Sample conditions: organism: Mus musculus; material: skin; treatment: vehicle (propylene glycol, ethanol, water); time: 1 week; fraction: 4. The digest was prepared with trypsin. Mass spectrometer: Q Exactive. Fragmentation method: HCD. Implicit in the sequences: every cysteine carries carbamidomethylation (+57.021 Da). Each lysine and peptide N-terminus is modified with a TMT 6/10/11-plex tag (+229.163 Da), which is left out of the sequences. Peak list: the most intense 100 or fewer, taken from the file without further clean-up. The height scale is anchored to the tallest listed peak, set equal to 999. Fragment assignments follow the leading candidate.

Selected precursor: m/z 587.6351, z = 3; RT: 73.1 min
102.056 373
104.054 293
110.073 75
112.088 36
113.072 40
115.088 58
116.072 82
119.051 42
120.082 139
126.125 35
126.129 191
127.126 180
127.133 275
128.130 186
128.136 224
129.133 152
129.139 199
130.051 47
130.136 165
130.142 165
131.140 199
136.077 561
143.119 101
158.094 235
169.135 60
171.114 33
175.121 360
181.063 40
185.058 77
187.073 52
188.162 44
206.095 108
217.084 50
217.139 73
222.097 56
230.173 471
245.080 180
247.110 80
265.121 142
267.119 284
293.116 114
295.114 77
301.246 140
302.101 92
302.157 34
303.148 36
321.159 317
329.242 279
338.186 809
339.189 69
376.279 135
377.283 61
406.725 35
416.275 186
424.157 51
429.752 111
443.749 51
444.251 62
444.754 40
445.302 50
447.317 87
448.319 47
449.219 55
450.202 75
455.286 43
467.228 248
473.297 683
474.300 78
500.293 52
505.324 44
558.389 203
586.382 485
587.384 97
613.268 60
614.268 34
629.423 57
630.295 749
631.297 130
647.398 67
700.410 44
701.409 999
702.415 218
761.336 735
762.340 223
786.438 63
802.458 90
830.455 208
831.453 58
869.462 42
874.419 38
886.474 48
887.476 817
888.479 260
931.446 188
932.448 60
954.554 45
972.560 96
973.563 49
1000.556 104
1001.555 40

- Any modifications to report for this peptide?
  No, nothing to report.

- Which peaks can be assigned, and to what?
  102.06,immonium E
104.05,immonium M
112.09,immonium R-NH3
126.13,reporter ion
126.13,reporter ion
127.13,reporter ion
127.13,reporter ion
128.13,reporter ion
128.14,reporter ion
129.13,reporter ion
129.14,reporter ion
130.14,reporter ion
130.14,reporter ion
131.14,reporter ion
136.08,immonium Y
143.12,GL-CO internal
158.09,y1-NH3
171.11,GL internal
175.12,y1
187.07,EG internal
217.08,DE-CO internal
230.17,tag ion
245.08,DE internal
265.12,YE-CO internal
267.12,MY-CO internal
293.12,YE internal
295.11,MY internal
301.25,a1
302.10,DEG internal
302.16,GLM internal
321.16,y2-NH3
329.24,b1
338.19,y2
339.19,y2 13C
416.28,b2
424.16,MYE internal
445.30,a3
449.22,y3-H2O
450.20,y3-NH3
455.29,b3-H2O
467.23,y3
473.30,b3
474.30,b3 13C
613.27,y4-NH3
614.27,y4-NH3 13C
630.30,y4
631.30,y4 13C
701.41,b5
702.42,b5 13C
761.34,y5
762.34,y5 13C
802.46,a6
830.46,b6
831.45,b6 13C
869.46,b7-H2O
874.42,y6
887.48,b7
888.48,b7 13C
931.45,y7
932.45,y7 13C
972.56,a8
973.56,a8 13C
1000.56,b8
1001.56,b8 13C

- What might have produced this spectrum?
  VSGLDEGLMYEYR 0.99